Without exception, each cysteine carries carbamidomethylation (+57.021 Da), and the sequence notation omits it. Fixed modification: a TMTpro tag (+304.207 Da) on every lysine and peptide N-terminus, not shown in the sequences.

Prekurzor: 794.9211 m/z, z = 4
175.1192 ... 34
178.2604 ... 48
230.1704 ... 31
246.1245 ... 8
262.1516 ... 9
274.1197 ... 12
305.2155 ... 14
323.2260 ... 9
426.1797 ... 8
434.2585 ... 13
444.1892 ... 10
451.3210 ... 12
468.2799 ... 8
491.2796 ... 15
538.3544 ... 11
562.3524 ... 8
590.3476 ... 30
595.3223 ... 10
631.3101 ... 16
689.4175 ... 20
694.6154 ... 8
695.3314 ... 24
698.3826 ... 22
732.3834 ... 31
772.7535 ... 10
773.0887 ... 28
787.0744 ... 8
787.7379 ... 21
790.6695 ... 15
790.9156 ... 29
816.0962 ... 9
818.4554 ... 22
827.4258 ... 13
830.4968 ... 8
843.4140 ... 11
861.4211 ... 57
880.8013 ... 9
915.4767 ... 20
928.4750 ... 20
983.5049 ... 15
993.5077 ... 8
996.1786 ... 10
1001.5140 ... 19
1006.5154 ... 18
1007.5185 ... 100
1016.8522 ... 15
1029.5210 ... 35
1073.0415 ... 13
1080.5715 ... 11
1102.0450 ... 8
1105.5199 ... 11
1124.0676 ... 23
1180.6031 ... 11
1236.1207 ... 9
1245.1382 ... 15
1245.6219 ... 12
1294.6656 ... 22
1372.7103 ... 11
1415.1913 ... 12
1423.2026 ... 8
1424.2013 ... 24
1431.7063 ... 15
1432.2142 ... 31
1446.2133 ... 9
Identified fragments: 175.1192 -> y1 | 262.1516 -> y2 | 595.3223 -> y5 | 732.3834 -> y6 | 861.4211 -> y7 | 695.3314 -> y11^2 | 1073.0415 -> y15^2 | 787.0744 -> y17^3 | 434.2585 -> b1 | 491.2796 -> b2 | 590.3476 -> b3 | 689.4175 -> b4 | 818.4554 -> b5 | 772.7535 -> b15^3 | 1001.5140 -> b21^3 | 843.4140 -> y7-H2O | 1236.1207 -> y18-NH3^2 | 562.3524 -> a3 | 790.6695 -> parent-NH3^4 | 305.2155 -> tag ion | 790.9156 -> parent-NH3^4 isotope
Best candidate: EGVVEITGKHEERQDEHGYISR - very strong, 99%
Modified residues: only the fixed ones | Elemental formula: C124[13C]14H220N36[15N]4O45 | Calculated mass: 3175.6507 Da | Error: +1.4 ppm | Intensity explained: 35% | Cleavages seen: 12 of 21 | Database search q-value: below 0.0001 | Protein: Heat shock protein beta-1 (Hspb1, P14602) | Protein's organism: Mus musculus | Neutral mass: 3175.655 Da | Order not shown by the fragments: I6-T7, G8-E11, E12-D15, G18-I20

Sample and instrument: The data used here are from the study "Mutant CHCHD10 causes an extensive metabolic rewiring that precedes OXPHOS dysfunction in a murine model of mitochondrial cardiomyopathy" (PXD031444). Organism: Mus musculus. Sample conditions: material: heart. The digest was prepared with trypsin. The measurements used Orbitrap Fusion Lumos as the mass spectrometer and HCD for fragmentation.